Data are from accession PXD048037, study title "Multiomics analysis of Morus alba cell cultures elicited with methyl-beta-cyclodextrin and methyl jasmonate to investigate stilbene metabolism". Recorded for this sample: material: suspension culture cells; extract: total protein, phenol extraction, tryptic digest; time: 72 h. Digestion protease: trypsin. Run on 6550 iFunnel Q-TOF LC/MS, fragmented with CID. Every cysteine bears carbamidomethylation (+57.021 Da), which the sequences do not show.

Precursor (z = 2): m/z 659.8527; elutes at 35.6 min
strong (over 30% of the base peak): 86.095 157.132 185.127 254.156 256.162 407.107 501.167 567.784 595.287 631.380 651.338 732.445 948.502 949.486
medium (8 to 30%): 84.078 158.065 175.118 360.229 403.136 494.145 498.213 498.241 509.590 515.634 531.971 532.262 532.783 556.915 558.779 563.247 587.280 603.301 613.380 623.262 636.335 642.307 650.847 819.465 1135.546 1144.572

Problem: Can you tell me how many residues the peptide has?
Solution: Residue count: 13.

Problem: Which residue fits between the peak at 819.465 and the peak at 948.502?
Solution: Gap 129.037: glutamate (E), residue mass 129.043.

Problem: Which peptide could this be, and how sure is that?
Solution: LAADESTGTIGKR, very high, 99%

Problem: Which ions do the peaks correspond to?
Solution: L/I immonium = 86.095; a2 = 157.132; y1 = 175.118; b2 = 185.127; b3 = 256.162; y3 = 360.229; y10^2 = 532.262; y11-H2O^2 = 558.779; y11^2 = 567.784; y12^2 = 603.301; y6-H2O = 613.380; y6 = 631.380; precursor-H2O^2 = 650.847; precursor-NH3^2 = 651.338; y8 = 819.465; y9 = 948.502; b12 = 1144.572

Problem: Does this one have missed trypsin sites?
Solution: 1 altogether: after K12.

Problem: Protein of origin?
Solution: Fructose-bisphosphate aldolase (L484_013807, W9R450, Morus notabilis), residues 27 to 39; the same sequence is also encoded elsewhere (other genes: 2).